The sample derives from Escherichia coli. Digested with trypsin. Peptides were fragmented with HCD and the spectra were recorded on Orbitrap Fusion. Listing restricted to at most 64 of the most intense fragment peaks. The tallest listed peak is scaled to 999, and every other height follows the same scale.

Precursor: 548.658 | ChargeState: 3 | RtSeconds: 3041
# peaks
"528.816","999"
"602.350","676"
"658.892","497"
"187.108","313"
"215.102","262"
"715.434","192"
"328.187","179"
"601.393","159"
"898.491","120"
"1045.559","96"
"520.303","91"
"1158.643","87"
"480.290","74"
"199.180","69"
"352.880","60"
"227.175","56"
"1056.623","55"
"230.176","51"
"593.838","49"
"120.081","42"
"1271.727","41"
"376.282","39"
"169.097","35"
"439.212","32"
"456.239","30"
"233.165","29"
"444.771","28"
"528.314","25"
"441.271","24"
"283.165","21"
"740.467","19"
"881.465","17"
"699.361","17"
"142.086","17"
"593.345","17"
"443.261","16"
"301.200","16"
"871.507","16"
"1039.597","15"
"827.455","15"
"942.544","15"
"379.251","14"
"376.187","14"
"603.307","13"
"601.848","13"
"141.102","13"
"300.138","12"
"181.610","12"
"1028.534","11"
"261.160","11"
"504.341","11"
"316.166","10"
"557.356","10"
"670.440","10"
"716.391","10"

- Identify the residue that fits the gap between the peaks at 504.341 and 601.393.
  The residue mass of proline (P) is 97.053, which matches the gap of 97.052.

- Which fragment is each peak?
  y1 376.282, y2 504.341, y3 601.393, y3(2+) 301.200, y4(2+) 379.251, y5(2+) 444.771, y6(2+) 480.290, y7 1056.623, y7(2+) 528.816, y8(2+) 602.350, y9(2+) 658.892, y10(2+) 715.434, b2 215.102, b3 328.187, b4 441.271, y4-NH3 740.467, y5-NH3 871.507, y6-NH3 942.544, y7-NH3 1039.597, y7-NH3(2+) 520.303, y8-NH3(2+) 593.838, a2 187.108, int PA-CO 141.102, int PA 169.097, int IL-CO 199.180, int IL 227.175, int LF-CO 233.165, int LF 261.160, int PAM 300.138, int FPA 316.166, int PAMR 456.239, F immonium 120.081

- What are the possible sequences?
  DVILFPAMRPQK[TMT6plex], 0.99

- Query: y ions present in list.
  y1, y2, y3, y4, y5, y6, y7, y8, y9 and y10.

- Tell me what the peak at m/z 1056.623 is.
  m/z: 1056.623 | Ion: y7 | Description: the last 7 residues (PAMRPQK), charge 1+